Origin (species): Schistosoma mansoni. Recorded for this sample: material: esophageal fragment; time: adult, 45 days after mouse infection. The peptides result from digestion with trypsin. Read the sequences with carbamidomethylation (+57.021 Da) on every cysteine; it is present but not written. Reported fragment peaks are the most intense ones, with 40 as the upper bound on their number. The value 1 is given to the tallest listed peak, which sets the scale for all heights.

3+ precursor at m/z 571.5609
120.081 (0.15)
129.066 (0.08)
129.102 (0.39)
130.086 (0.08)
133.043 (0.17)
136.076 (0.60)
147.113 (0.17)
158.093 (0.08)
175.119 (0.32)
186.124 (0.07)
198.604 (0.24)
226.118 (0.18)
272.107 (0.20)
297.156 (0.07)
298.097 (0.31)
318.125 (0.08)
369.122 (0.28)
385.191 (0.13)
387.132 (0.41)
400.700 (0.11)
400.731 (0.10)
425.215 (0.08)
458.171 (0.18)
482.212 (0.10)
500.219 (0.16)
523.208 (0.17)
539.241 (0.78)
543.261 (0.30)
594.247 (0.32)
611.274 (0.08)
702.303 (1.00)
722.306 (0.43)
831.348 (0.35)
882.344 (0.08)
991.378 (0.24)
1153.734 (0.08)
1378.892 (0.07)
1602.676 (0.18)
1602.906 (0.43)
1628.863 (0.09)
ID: CHPQAQCEYGFCR
Probability: 99%
Modifications: only the fixed ones | Monoisotopic mass: 1711.6654 Da | Precursor mass error: -2.6 ppm | Matched intensity: 58% | Backbone bonds with an ion: 8 of 12 | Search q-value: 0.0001 | Precursor neutral mass: 1711.661 Da | Residues whose order the peaks leave open: C1-H2, P3-Q4, G10-C12
Interpreted peaks: {"175.119": "y_1", "539.241": "y_4", "702.303": "y_5", "831.348": "y_6", "991.378": "y_7", "298.097": "b_2", "523.208": "b_4", "594.247": "b_5", "722.306": "b_6", "882.344": "b_7", "158.093": "y_1-NH3", "318.125": "y_2-NH3", "133.043": "a_1", "226.118": "int(PQ)", "297.156": "int(PQA)", "425.215": "int(PQAQ)", "120.081": "imm(F)", "136.076": "imm(Y)"}